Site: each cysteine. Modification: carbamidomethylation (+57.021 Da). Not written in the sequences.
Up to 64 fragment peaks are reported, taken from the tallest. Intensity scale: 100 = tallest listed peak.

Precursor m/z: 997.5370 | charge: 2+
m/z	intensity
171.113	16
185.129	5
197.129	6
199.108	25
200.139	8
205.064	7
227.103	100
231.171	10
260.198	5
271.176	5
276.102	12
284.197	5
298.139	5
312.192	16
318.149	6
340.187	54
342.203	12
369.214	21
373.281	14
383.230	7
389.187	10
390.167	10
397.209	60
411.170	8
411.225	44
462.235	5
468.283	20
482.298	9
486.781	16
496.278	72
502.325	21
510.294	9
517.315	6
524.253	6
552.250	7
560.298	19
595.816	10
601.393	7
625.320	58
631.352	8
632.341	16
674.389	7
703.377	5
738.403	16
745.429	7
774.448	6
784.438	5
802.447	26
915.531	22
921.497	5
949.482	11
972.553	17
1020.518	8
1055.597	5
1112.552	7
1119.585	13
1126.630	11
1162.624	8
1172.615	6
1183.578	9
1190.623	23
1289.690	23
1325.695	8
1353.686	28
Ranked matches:
1. VAAKFDGILGM(ox)AYPEIAVL: very high, 99%
Modified residues: oxidation on M11 | Share of listed intensity explained: 44% | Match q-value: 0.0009 | Taxon: Caenorhabditis elegans | Neutral mass: 1993.059 Da
Assigned peaks: 171.113 [b2], 231.171 [y2], 271.176 [AAK internal], 276.102 [GM(ox)A internal], 284.197 [y3-18], 318.149 [LGM(ox) internal], 340.187 [PEI internal], 389.187 [LGM(ox)A internal], 390.167 [YPE internal], 411.225 [PEIA internal], 462.235 [AKFD internal], 486.781 [b10^2], 510.294 [PEIAV internal], 517.315 [b5], 560.298 [b11^2], 595.816 [b12^2], 632.341 [b6], 774.448 [a8], 784.438 [b8-18], 802.447 [b8], 915.531 [b9], 972.553 [b10], 1055.597 [b11-64], 1119.585 [b11], 1126.630 [b12-64], 1162.624 [a12], 1172.615 [b12-18], 1190.623 [b12], 1289.690 [b13-64], 1325.695 [a13], 1353.686 [b13]

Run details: Organism of origin: Caenorhabditis elegans. Conditions of this sample: strain: syp-4::ha(ie29); gfp::cosa-1(meIs8); genotype: HA-tagged SYP-4, GFP-tagged COSA-1; material: meiotic nuclei from germline; time: young adult (48 hours after L1); medium: peptone-enriched nematode growth medium with E. coli OP50; treatment: bait: anti-HA antibody (SYP-4::HA); extract: anti-HA immunoprecipitation, in-gel digestion. The protease used was chymotrypsin.